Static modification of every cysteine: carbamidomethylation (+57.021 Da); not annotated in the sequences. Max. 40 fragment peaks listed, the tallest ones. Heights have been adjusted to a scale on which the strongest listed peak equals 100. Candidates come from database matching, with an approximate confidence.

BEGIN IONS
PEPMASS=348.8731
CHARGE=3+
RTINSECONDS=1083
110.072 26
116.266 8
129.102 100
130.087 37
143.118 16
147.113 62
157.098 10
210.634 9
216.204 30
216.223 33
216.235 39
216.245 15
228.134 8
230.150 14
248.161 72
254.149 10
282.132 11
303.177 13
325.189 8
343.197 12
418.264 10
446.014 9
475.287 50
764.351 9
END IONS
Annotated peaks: b2++ = 129.102, y1-NH3 = 130.087, y1 = 147.113, internal-GGI = 228.134, y2-H2O = 230.150, y2 = 248.161, parent-NH3+++ = 343.197, y4 = 418.264, y5 = 475.287
Likeliest peptide: KKPSEGGITK
Confidence: confident, 99%
Elemental formula: C45H81N13O15
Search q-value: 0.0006
Precursor neutral mass: 1043.597 Da
Order not fixed by the main ion series: P3-E5, G7-I8

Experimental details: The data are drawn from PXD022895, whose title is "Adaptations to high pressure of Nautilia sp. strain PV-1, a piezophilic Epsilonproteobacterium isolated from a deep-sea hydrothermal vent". This one is from Nautilia sp. PV-1. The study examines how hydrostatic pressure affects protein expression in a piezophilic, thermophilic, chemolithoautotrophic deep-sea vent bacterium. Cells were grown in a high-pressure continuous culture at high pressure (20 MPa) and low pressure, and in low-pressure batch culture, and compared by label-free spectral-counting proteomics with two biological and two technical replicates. The sample: strain: PV-1; material: cells; genome: NZ_CP026530. Protease for the digest: trypsin. MS/MS acquired on Q Exactive HF.